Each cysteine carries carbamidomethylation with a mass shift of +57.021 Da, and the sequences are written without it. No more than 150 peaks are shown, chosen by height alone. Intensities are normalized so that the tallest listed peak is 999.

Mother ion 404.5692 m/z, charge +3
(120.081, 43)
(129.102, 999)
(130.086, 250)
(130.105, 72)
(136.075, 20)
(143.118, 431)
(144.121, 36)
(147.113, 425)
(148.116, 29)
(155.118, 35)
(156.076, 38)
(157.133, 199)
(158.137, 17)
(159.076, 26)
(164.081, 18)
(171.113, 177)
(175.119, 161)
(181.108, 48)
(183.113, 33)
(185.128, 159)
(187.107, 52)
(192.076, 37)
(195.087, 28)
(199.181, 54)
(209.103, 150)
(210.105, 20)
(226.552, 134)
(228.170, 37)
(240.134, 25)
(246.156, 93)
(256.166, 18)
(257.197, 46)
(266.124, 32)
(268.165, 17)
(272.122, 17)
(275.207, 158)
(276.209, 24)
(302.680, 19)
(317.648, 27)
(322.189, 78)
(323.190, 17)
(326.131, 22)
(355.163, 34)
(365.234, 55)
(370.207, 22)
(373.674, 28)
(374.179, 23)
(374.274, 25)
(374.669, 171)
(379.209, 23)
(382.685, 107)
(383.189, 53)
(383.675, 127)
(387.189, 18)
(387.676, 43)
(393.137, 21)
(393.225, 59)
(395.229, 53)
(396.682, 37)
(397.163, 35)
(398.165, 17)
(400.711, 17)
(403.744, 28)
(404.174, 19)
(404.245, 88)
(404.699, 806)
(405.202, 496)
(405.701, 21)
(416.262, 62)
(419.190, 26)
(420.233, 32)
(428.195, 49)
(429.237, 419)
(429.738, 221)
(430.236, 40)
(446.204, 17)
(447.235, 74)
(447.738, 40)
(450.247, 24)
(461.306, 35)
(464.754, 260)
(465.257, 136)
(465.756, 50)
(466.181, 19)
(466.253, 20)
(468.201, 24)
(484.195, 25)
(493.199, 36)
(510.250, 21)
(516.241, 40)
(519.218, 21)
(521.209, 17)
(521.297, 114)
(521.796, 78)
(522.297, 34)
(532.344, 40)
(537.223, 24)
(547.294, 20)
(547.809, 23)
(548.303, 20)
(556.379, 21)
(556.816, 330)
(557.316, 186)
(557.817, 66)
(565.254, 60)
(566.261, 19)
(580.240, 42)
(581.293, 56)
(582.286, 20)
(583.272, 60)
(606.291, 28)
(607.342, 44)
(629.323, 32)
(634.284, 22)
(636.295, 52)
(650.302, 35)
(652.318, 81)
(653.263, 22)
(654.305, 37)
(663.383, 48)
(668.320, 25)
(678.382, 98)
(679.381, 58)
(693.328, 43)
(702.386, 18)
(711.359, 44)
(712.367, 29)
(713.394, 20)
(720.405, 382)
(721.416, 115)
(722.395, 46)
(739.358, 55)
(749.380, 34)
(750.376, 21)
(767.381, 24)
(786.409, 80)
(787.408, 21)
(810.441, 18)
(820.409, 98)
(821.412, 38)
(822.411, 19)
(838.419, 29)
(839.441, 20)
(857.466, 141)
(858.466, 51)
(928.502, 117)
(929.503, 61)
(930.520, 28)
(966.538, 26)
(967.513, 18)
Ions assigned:
147.11,y1
275.21,y2
374.27,y3
461.31,y4
532.34,y5
663.38,y6
720.41,y7
857.47,y8
429.24,y8^2+
928.50,y9
464.75,y9^2+
521.30,y10^2+
556.82,y11^2+
171.11,b2
838.42,b9
129.10,y1-H2O
130.09,y1-NH3
257.20,y2-H2O
420.23,y8-H2O^2+
547.81,y11-H2O^2+
820.41,b9-H2O
143.12,a2
157.13,internal AI-CO
159.08,internal AS
181.11,internal AH-CO
185.13,internal AI
187.11,internal SV
195.09,internal HG
209.10,internal AH
228.17,internal VK
256.17,internal AIA
266.12,internal AHG
322.19,internal IAH
379.21,internal IAHG
393.23,internal AIAH
397.16,internal AHGM
130.11,y1-H2O iso1
144.12,a2 iso1
148.12,y1 iso1
158.14,internal AI-CO iso1
210.11,internal AH iso1
276.21,y2 iso1
323.19,internal IAH iso1
398.17,internal AHGM iso1
429.74,y8^2+ iso1
430.24,y8^2+ iso2
465.26,y9^2+ iso1
465.76,y9^2+ iso2
521.80,y10^2+ iso1
522.30,y10^2+ iso2
557.32,y11^2+ iso1
557.82,y11^2+ iso2
821.41,b9-H2O iso1
822.41,b9-H2O iso2
858.47,y8 iso1
929.50,y9 iso1
What it could be:
1. VAIAHGMASVKK (very high, 99%)
PTMs: none
Formula: C53H94N16O14S
Theoretical neutral mass: 1210.6856 Da
Error: +0.1 ppm
Bonds covered: 11 of 11
Protein: Hydrogenase, Fe-only (Ferpe_0292, H9UA90)
Protein positions: 469-480
Organism: Fervidobacterium pennivorans
Measured neutral mass: 1210.686 Da

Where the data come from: The sample comes from Fervidobacterium pennivorans DSM 9078. Experimental condition: strain: DSM 9078; genome: CP003260. Cleavage enzyme: trypsin. The experiment used Orbitrap Exploris 480 as its mass spectrometer.